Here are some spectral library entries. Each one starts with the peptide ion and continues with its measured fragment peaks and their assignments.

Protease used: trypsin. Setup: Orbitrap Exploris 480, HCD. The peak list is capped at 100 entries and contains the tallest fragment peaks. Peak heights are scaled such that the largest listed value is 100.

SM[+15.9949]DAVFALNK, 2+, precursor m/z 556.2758
1) [101.071, 12]
2) [110.071, 11]
3) [120.081, 32] imm F
4) [129.066, 9]
5) [129.102, 72] y1-H2O
6) [130.086, 15] y1-NH3
7) [136.039, 42]
8) [136.076, 83]
9) [137.047, 8]
10) [143.082, 33]
11) [143.118, 50]
12) [147.113, 35] y1
13) [154.050, 93]
14) [157.097, 7]
15) [157.133, 8]
16) [159.092, 7]
17) [161.002, 6]
18) [171.076, 41] b2-CH4SO
19) [171.113, 34]
20) [175.119, 26]
21) [176.997, 7]
22) [185.128, 7]
23) [186.124, 9]
24) [187.071, 7]
25) [199.180, 16]
26) [200.037, 26]
27) [201.123, 8]
28) [215.139, 13]
29) [218.048, 13]
30) [219.113, 7]
31) [226.118, 16]
32) [227.175, 13]
33) [228.134, 8]
34) [233.128, 11]
35) [235.039, 17]
36) [235.075, 49] b2
37) [243.132, 8]
38) [244.129, 17] y2-NH3
39) [244.165, 16]
40) [249.160, 8]
41) [261.125, 7]
42) [261.155, 54] y2
43) [263.069, 10]
44) [263.106, 11]
45) [276.166, 12]
46) [286.104, 14] b3-CH4SO
47) [286.139, 12] internal DAV
48) [318.181, 12] internal AVF
49) [320.160, 21]
50) [334.107, 9] internal M[+15.9949]DA
51) [334.176, 7]
52) [341.218, 66]
53) [350.102, 48] b3
54) [374.239, 30] y3
55) [385.732, 7]
56) [393.144, 6] a4
57) [405.248, 7]
58) [421.139, 29] b4
59) [433.212, 7] internal DAVF
60) [433.239, 7]
61) [434.246, 7]
62) [435.211, 12]
63) [438.236, 9]
64) [445.277, 34] y4
65) [455.261, 15]
66) [462.233, 7]
67) [478.226, 12]
68) [504.245, 21] y9-NH3^2
69) [524.277, 31] precursor-CH4SO^2
70) [548.324, 16]
71) [554.330, 9]
72) [577.294, 22]
73) [578.297, 35]
74) [583.350, 7]
75) [592.345, 70] y5
76) [609.299, 24]
77) [617.330, 7]
78) [653.399, 11]
79) [656.306, 7]
80) [666.320, 25]
81) [676.362, 19]
82) [677.365, 35]
83) [678.367, 39]
84) [691.414, 42] y6
85) [698.377, 7]
86) [748.901, 21]
87) [752.464, 8]
88) [762.451, 31] y7
89) [772.360, 9]
90) [784.418, 11]
91) [789.451, 7]
92) [790.449, 19]
93) [791.453, 25]
94) [860.450, 6] y8-NH3
95) [867.493, 15]
96) [869.414, 20]
97) [877.478, 100] y8
98) [954.514, 7]
99) [980.578, 16]
100) [1011.537, 24]
Chance of being right: 99%

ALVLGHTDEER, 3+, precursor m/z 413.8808
1) [110.071, 7] imm H
2) [120.081, 2]
3) [129.102, 2]
4) [130.086, 1]
5) [136.076, 6]
6) [139.087, 11]
7) [141.102, 2]
8) [147.113, 2]
9) [157.097, 4]
10) [157.134, 16] a2
11) [158.092, 1] y1-NH3
12) [167.082, 8]
13) [169.061, 1]
14) [169.097, 2]
15) [175.119, 6] y1
16) [181.097, 2]
17) [185.128, 5] b2
18) [185.165, 5]
19) [187.144, 1]
20) [195.088, 2]
21) [199.144, 1]
22) [208.108, 1]
23) [209.092, 2]
24) [210.124, 5]
25) [213.160, 2]
26) [215.139, 1]
27) [229.119, 1]
28) [235.119, 2]
29) [238.119, 96]
30) [244.166, 2]
31) [262.151, 2]
32) [268.129, 1]
33) [304.161, 2] y2
34) [308.172, 1]
35) [322.179, 1]
36) [339.166, 1]
37) [359.167, 3]
38) [363.702, 3]
39) [369.698, 4]
40) [370.706, 8]
41) [371.240, 7]
42) [376.194, 5]
43) [378.703, 5]
44) [379.711, 8]
45) [384.667, 3] y6-H2O^2
46) [384.703, 2]
47) [393.672, 6] y6^2
48) [404.258, 1]
49) [405.217, 7]
50) [422.183, 6] y7^2
51) [433.203, 2] y3
52) [469.719, 2] y8-H2O^2
53) [478.277, 1]
54) [478.725, 7] y8^2
55) [486.262, 1]
56) [489.278, 8]
57) [507.273, 2]
58) [519.254, 1] y9-H2O^2
59) [528.259, 5] y9^2
60) [546.299, 3]
61) [548.231, 2] y4
62) [572.315, 3]
63) [573.302, 2]
64) [590.326, 100]
65) [599.349, 1]
66) [643.352, 4]
67) [644.337, 2]
68) [649.279, 7] y5
69) [661.363, 17]
70) [671.347, 9]
71) [688.459, 1]
72) [758.415, 3]
73) [786.337, 2] y6
74) [843.359, 7] y7
75) [956.443, 1] y8
Chance of being right: 99%

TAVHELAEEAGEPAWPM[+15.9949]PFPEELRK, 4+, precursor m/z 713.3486
1) [101.071, 5] internal AG-CO
2) [102.055, 86] imm E
3) [110.071, 11] imm H
4) [120.081, 17] imm F
5) [129.066, 9] internal AG
6) [129.102, 10] y1-H2O
7) [130.050, 12]
8) [136.076, 12]
9) [141.102, 15] internal PA-CO
10) [145.097, 7] a2
11) [147.113, 5] y1
12) [153.102, 6]
13) [159.077, 5] internal GE-CO
14) [159.092, 75] imm W
15) [169.097, 39] internal PA
16) [170.045, 11]
17) [173.092, 12] b2
18) [175.119, 7]
19) [181.097, 7]
20) [183.076, 4] internal AE-H2O
21) [185.165, 16]
22) [187.071, 37] internal GE
23) [201.087, 14] internal AE
24) [213.160, 18]
25) [217.133, 23]
26) [228.134, 5]
27) [233.165, 5]
28) [241.082, 6] internal EE-H2O
29) [245.095, 48] internal PM[+15.9949]
30) [258.108, 13] internal EAG
31) [259.092, 9] internal EE
32) [284.124, 6] internal GEP
33) [300.136, 12]
34) [330.129, 8] internal AEE
35) [355.178, 39] internal PAW
36) [386.221, 12] y6^2
37) [408.199, 14]
38) [409.221, 10] b4
39) [416.298, 9] y3
40) [426.219, 13] b8^2
41) [438.214, 5]
42) [452.229, 7] internal PAWP
43) [476.741, 9]
44) [481.732, 10] b9-H2O^2
45) [484.277, 9]
46) [489.217, 5] internal PM[+15.9949]PF
47) [490.738, 38] b9^2
48) [508.283, 10] y8^2
49) [517.612, 5]
50) [526.257, 11] b10^2
51) [538.262, 26] b5
52) [538.610, 24] y13^3
53) [541.238, 9]
54) [545.341, 5] y4
55) [545.763, 5] b11-H2O^2
56) [554.767, 7] b11^2
57) [558.732, 4]
58) [566.279, 5]
59) [581.800, 7] y9^2
60) [583.349, 6]
61) [597.853, 6]
62) [598.326, 11] y10-CH4SO^2
63) [599.265, 38] internal PAWPM[+15.9949]
64) [630.326, 89] y10^2
65) [641.243, 5]
66) [643.342, 5]
67) [651.346, 33] b6
68) [674.383, 5] y5
69) [691.369, 12] y11-CH4SO^2
70) [704.377, 5] b7-H2O
71) [722.383, 45] b7
72) [723.368, 46] y11^2
73) [743.477, 8]
74) [757.464, 6]
75) [758.884, 6] y12^2
76) [763.446, 8]
77) [771.436, 86] y6
78) [775.412, 21] y13-CH4SO^2
79) [807.411, 100] y13^2
80) [833.413, 4] b8-H2O
81) [851.426, 53] b8
82) [879.422, 5]
83) [887.462, 5]
84) [900.442, 13] y15^2
85) [936.457, 6]
86) [952.469, 5] a9
87) [955.628, 6]
88) [962.455, 6] b9-H2O
89) [980.468, 57] b9
90) [1001.537, 6]
91) [1015.558, 75] y8
92) [1051.504, 21] b10
93) [1108.527, 28] b11
94) [1114.621, 6]
95) [1131.553, 4]
96) [1133.561, 6]
97) [1162.597, 5] y9
98) [1195.647, 30] y10-CH4SO
99) [1237.571, 23] b12
100) [1259.646, 69] y10
Chance of being right: 99%

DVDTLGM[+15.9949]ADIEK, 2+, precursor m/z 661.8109
1) [120.081, 2]
2) [127.087, 3]
3) [129.102, 8] y1-H2O
4) [130.086, 5] y1-NH3
5) [136.076, 4]
6) [142.087, 3]
7) [143.118, 2]
8) [147.113, 11] y1
9) [169.097, 4]
10) [171.077, 2]
11) [173.129, 2]
12) [175.119, 3]
13) [187.108, 100] a2
14) [187.144, 4] internal TL-CO
15) [189.087, 7] internal DT-CO
16) [197.128, 2] internal TL-H2O
17) [199.072, 3] internal DT-H2O
18) [201.123, 5] internal DI-CO
19) [205.064, 1] internal GM[+15.9949]
20) [215.103, 44] b2
21) [215.138, 3] internal TL
22) [217.082, 17] internal DT
23) [226.477, 2]
24) [229.118, 2] internal DI
25) [240.134, 2]
26) [243.134, 2] internal IE
27) [258.145, 5] y2-H2O
28) [260.196, 3]
29) [276.155, 6] y2
30) [283.166, 2]
31) [284.161, 3]
32) [286.139, 3]
33) [288.203, 1]
34) [296.198, 2]
35) [298.140, 1] internal VDT-H2O
36) [300.155, 2] internal ADI
37) [312.119, 2] b3-H2O
38) [312.155, 6]
39) [314.207, 1]
40) [315.211, 2]
41) [316.151, 1] internal VDT
42) [326.135, 2]
43) [327.130, 2]
44) [330.130, 16] b3
45) [344.146, 2]
46) [347.229, 5]
47) [348.232, 5]
48) [383.229, 5]
49) [385.172, 1]
50) [386.155, 2]
51) [387.152, 2]
52) [387.187, 2] internal DTLG
53) [389.239, 7] y3
54) [391.128, 4] internal GM[+15.9949]AD
55) [401.240, 2]
56) [402.242, 3]
57) [413.167, 18] b4-H2O
58) [413.202, 1]
59) [427.182, 2]
60) [431.177, 18] b4
61) [440.216, 2]
62) [445.191, 2]
63) [446.725, 5] y8^2
64) [460.314, 2]
65) [461.315, 2]
66) [481.230, 1]
67) [497.317, 2]
68) [498.256, 3]
69) [504.212, 4]
70) [504.266, 6] y4
71) [516.264, 2] a5
72) [526.251, 4] b5-H2O
73) [544.261, 2] b5
74) [545.758, 6] y10-H2O^2
75) [575.304, 9] y5
76) [586.368, 2]
77) [605.261, 2]
78) [617.299, 2]
79) [633.256, 2]
80) [643.422, 1]
81) [658.341, 3] y6-CH4SO
82) [688.339, 1]
83) [715.363, 29] y7-CH4SO
84) [720.286, 1]
85) [722.341, 6] y6
86) [761.347, 1] y7-H2O
87) [779.361, 72] y7
88) [815.356, 1]
89) [828.448, 11] y8-CH4SO
90) [859.397, 2]
91) [892.444, 23] y8
92) [923.401, 4]
93) [929.494, 8] y9-CH4SO
94) [993.491, 14] y9
95) [1026.510, 3]
96) [1044.521, 15] y10-CH4SO
97) [1090.513, 4] y10-H2O
98) [1093.501, 2]
99) [1108.520, 27] y10
100) [1208.529, 2]
Chance of being right: 99%

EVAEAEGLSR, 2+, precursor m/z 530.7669
1) [101.071, 2]
2) [102.055, 21] a1
3) [110.071, 13]
4) [112.087, 1] imm R-NH3
5) [120.081, 3]
6) [129.066, 1]
7) [129.102, 7]
8) [130.086, 4]
9) [136.076, 4]
10) [143.118, 3] internal VA-CO
11) [147.113, 7]
12) [155.082, 3]
13) [156.102, 4]
14) [157.134, 2]
15) [158.093, 1] y1-NH3
16) [159.113, 2]
17) [171.113, 3] internal VA
18) [173.092, 11] internal AE-CO
19) [173.128, 2]
20) [175.119, 12] y1
21) [183.077, 2] internal AE-H2O
22) [183.113, 28]
23) [184.060, 2]
24) [185.165, 2]
25) [187.071, 1] internal EG
26) [187.108, 1]
27) [197.128, 1]
28) [201.087, 37] internal AE
29) [201.123, 89] a2
30) [204.134, 1]
31) [211.108, 11] b2-H2O
32) [218.150, 2]
33) [226.119, 2]
34) [229.118, 26] b2
35) [229.155, 2]
36) [245.124, 3] y2-NH3
37) [245.611, 1]
38) [254.150, 5]
39) [257.140, 2]
40) [258.109, 1] internal AEG
41) [262.151, 11] y2
42) [267.132, 1]
43) [272.124, 8] internal AEA
44) [281.130, 4]
45) [282.145, 15] b3-H2O
46) [285.134, 3]
47) [300.156, 6] b3
48) [312.118, 1] internal EAE-H2O
49) [316.669, 2] y6^2
50) [319.161, 2]
51) [330.131, 2] internal EAE
52) [369.141, 2]
53) [375.236, 3] y3
54) [376.713, 1]
55) [383.193, 2]
56) [397.873, 1]
57) [401.166, 2] internal AEAE
58) [403.211, 8]
59) [403.546, 8]
60) [403.881, 2]
61) [407.705, 2] y8-H2O^2
62) [411.187, 8] b4-H2O
63) [415.230, 1] y4-NH3
64) [425.204, 1]
65) [429.197, 2] b4
66) [432.257, 39] y4
67) [436.220, 2]
68) [439.199, 2]
69) [460.252, 2]
70) [468.293, 1]
71) [482.224, 3] b5-H2O
72) [490.216, 1]
73) [512.293, 2]
74) [513.272, 3]
75) [520.275, 1]
76) [543.289, 4] y5-H2O
77) [561.255, 2]
78) [561.299, 36] y5
79) [562.796, 2]
80) [575.279, 2]
81) [596.315, 1]
82) [611.338, 4]
83) [614.326, 2] y6-H2O
84) [615.314, 2] y6-NH3
85) [632.336, 79] y6
86) [643.837, 2]
87) [710.408, 1]
88) [743.369, 10] y7-H2O
89) [760.360, 2]
90) [761.379, 39] y7
91) [775.430, 4]
92) [796.397, 2]
93) [814.412, 3] y8-H2O
94) [815.393, 2] y8-NH3
95) [829.487, 2]
96) [831.394, 3]
97) [832.416, 100] y8
98) [922.498, 2]
99) [931.485, 2] y9
100) [946.419, 3]
Chance of being right: 99%